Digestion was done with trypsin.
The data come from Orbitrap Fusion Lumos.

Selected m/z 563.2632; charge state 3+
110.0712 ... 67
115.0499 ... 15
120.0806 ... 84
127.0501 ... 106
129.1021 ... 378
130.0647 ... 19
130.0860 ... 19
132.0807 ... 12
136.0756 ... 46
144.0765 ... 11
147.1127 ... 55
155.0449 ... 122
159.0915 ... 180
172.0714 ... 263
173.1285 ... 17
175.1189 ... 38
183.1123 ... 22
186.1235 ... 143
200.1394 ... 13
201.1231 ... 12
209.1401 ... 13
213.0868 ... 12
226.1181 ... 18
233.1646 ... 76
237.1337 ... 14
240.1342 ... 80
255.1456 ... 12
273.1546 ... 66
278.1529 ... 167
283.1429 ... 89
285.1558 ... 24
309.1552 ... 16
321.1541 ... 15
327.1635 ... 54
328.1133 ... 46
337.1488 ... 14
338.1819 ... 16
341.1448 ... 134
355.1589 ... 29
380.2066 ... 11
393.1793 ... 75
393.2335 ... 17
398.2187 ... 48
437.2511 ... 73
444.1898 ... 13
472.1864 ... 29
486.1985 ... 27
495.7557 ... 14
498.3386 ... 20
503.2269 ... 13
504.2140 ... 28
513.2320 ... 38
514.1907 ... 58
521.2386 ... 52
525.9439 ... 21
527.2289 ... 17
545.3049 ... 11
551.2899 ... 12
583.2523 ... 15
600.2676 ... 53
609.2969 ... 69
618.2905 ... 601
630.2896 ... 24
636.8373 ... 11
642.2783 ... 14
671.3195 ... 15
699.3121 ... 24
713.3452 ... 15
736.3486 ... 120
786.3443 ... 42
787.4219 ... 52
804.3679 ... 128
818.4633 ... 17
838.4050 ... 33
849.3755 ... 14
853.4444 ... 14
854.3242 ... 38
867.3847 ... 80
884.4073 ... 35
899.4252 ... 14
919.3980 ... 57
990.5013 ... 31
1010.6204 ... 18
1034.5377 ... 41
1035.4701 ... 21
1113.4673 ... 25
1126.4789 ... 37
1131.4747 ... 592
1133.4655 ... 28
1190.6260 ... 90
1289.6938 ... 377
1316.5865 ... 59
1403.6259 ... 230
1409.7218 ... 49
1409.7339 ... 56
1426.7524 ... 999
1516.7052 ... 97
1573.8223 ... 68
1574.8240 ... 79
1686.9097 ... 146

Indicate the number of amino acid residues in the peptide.
Residue count: 15.

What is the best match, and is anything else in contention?
  GNLSGKPDDWPQDMK (very strong)

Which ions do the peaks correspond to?
- 147.1127: y1
- 278.1529: y2
- 393.1793: y3
- 521.2386: y4
- 618.2905: y5
- 804.3679: y6
- 919.3980: y7
- 1131.4747: y9
- 630.2896: y10²⁺
- 1316.5865: y11
- 1403.6259: y12
- 1516.7052: y13
- 172.0714: b2
- 285.1558: b3
- 884.4073: b9
- 129.1021: y1-H2O
- 130.0860: y1-NH3
- 503.2269: y4-H2O
- 504.2140: y4-NH3
- 1113.4673: y9-H2O
- 155.0449: b2-NH3
- 355.1589: b4-NH3
- 867.3847: b9-NH3
- 144.0765: a2
- 255.1456: SGK-H2O internal
- 273.1546: SGK internal
- 328.1133: PDD internal
- 341.1448: PQD internal
- 472.1864: PQDM internal
- 514.1907: PDDW internal
- 159.0915: imm(W)
Further peaks fit a co-eluting peptide: LFHVRPVTQGDVYR/3 at m/z 562.97, with y1 175.1189, y2 338.1819, b3 398.2187, y3 437.2511, y5 609.2969, y7 838.4050, y10 1190.6260, y11 1289.6938, y12 1426.7524, y13 1573.8223